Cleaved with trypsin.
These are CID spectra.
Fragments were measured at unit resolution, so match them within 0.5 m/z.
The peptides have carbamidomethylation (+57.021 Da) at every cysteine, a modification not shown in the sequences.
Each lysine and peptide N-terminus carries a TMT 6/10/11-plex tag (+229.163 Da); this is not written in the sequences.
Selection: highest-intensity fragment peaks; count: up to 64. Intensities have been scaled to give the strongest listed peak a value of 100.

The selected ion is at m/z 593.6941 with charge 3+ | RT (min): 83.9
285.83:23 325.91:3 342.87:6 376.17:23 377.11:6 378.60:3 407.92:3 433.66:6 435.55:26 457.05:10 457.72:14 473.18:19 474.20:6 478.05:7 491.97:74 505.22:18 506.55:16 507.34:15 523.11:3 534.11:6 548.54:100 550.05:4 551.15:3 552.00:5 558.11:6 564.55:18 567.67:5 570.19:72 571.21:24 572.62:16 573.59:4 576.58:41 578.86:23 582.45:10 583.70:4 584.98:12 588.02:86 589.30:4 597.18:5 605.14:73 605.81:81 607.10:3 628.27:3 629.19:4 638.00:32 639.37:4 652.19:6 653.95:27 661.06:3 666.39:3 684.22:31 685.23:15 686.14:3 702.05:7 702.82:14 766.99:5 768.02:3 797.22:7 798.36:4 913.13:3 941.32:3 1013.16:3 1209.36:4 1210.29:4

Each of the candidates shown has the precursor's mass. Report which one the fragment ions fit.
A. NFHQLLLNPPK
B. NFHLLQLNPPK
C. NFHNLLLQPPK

Answer: A

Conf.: 98%
Assigned peaks:
* 548.54 = b7(2+)
* 605.81 = b8(2+)
* 491.97 = b6(2+)
* 570.19 = y3
* 576.58 = y8(2+)
* 684.22 = y4
* 653.95 = b9(2+)
* 435.55 = b5(2+)
* 571.21 = y3 iso1
* 285.83 = y3(2+)
* 376.17 = y1
* 473.18 = y2
* 685.23 = y4 iso1
* 702.82 = b10(2+)
* 797.22 = y5
* 377.11 = y1 iso1
* 798.36 = y5 iso1
* 628.27 = b3
* 378.60 = b4(2+)